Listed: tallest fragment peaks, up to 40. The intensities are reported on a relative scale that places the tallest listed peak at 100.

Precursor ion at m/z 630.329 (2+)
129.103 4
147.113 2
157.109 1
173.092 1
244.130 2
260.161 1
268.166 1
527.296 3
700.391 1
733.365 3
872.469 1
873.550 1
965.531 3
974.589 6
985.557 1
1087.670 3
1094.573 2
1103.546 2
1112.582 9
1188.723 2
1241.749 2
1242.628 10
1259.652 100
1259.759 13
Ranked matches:
1) RQIEPANREF, probability 0.90
Molecular formula: C54H86N18O17
Explained intensity: 64%
Cleavages seen: 4 of 9
Protein: Anillin (ANLN, Q9NQW6)
Protein positions: 1040-1049
Organism: Homo sapiens
Observed mass: 1258.643 Da
Residues whose order the peaks leave open: Q2-E4, P5-R8
Peak labels:
| m/z | ion |
|---|---|
| 527.296 | b4 |
| 733.365 | y6 |
| 965.531 | b8 |
| 1094.573 | b9 |
| 1103.546 | y9 |
| 1259.652 | p |
Probably co-isolated: ATITDKELLKK, charge 2, m/z 630.38; its peaks: y1 147.113, b2 173.092, b8 872.469, y8 974.589, b9 985.557, y9 1087.670, y10 1188.723

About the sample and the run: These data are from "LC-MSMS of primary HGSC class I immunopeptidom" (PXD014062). Derived from Homo sapiens. Sample conditions: material: ovarian tumor tissue; clinical group: high-grade serous ovarian carcinoma; extract: MHC class I immunoprecipitated peptides (W6/32). Enzyme: none (no digestion step). Acquisition was done on Q Exactive HF.